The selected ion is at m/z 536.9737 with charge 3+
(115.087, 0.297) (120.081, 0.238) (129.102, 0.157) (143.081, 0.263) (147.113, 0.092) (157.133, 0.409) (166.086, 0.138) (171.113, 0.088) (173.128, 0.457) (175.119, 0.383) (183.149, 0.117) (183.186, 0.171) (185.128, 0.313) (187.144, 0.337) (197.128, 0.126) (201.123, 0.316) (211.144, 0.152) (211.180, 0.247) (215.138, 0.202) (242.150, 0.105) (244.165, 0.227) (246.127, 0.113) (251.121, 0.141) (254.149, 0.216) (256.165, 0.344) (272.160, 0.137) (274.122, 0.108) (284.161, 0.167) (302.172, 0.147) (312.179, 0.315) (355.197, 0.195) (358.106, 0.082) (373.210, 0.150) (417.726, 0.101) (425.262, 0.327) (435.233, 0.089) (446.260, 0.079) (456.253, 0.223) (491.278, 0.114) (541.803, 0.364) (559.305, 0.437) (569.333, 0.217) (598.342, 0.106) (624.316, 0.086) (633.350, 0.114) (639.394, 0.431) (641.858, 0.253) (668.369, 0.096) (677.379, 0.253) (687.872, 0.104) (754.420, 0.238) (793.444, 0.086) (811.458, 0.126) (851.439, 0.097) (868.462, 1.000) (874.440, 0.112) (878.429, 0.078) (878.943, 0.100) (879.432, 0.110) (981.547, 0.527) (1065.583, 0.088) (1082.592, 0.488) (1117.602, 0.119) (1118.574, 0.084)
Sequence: AAIASLTLNDTLLHR, probability 0.99
PTMs: none; Molecular formula: C70H121N21O22; Theoretical neutral mass: 1607.8995 Da; Mass error: -0.1 ppm; Intensity explained: 66%; Backbone bonds with an ion: 12 of 14; Protein match: Calpain-1 catalytic subunit (CAPN1, P07384); Organism: Homo sapiens
Fragment matches: a2 (115.087), b2 (143.081), AI-CO internal (157.133), SL-CO internal (173.128), y1 (175.119), AI internal (185.128), LT-CO internal (187.144), LT-H2O internal (197.128), SL internal (201.123), LT internal (215.138), IAS-H2O internal (254.149), b3 (256.165), IAS internal (272.160), SLT-H2O internal (284.161), SLT internal (302.172), y2 (312.179), ASLT internal (373.210), y3 (425.262), y8²⁺ (491.278), y9²⁺ (541.803), y10²⁺ (598.342), y11-NH3²⁺ (633.350), y5 (639.394), y11²⁺ (641.858), y12-H2O²⁺ (668.369), y12²⁺ (677.379), y6 (754.420), y7-NH3 (851.439), y7 (868.462), y8 (981.547), y9 (1082.592)

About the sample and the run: Sample organism: Homo sapiens. Precursor fragmentation: HCD.